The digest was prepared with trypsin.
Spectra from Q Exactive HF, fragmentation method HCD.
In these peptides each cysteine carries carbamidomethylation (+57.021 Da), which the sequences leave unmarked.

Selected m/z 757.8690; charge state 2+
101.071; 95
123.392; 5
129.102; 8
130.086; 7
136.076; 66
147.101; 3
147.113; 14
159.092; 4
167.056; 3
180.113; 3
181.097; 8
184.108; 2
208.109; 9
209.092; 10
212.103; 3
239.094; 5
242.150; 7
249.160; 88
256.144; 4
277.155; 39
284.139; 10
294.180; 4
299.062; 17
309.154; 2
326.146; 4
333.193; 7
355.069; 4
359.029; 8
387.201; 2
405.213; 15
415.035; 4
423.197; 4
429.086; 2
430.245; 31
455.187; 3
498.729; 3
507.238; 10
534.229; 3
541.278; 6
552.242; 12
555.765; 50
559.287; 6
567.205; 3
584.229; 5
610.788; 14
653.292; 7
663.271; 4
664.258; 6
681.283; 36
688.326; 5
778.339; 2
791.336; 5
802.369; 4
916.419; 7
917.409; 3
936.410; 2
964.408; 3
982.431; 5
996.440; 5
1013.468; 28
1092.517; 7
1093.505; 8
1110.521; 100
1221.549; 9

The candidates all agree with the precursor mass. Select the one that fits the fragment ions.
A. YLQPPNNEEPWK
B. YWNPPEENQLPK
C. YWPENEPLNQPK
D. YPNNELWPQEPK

Answer: A
Matched b and y fragment ions: 13 for A, 1 for B, 1 for C and 2 for D.

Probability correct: 99%
Labelled peaks:
y9+	1110.521
imm(Q)	101.071
a2+	249.160
imm(Y)	136.076
y9++	555.765
b2+	277.155
int. PPNNEE	681.283
y3+	430.245
y8+	1013.468
b3+	405.213
y10-H2O++	610.788
y1+	147.113
int. PPNNE	552.242
y8++	507.238
int. PW	284.139
y10-NH3+	1221.549
y1-H2O+	129.102
int. LQ	242.150
y1-NH3+	130.086
y7+	916.419
y2+	333.193
y9-H2O+	1092.517
y4-H2O+	541.278
y4+	559.287
int. PNNEE	584.229
y5+	688.326
y8-NH3+	996.440
imm(W)	159.092
y6+	802.369
int. PW-CO	256.144
int. PPNN	423.197
int. PNN	326.146
int. PNNE	455.187
y8-NH3++	498.729
int. PN	212.103
b3-H2O+	387.201
int. PN-CO	184.108
int. PPN	309.154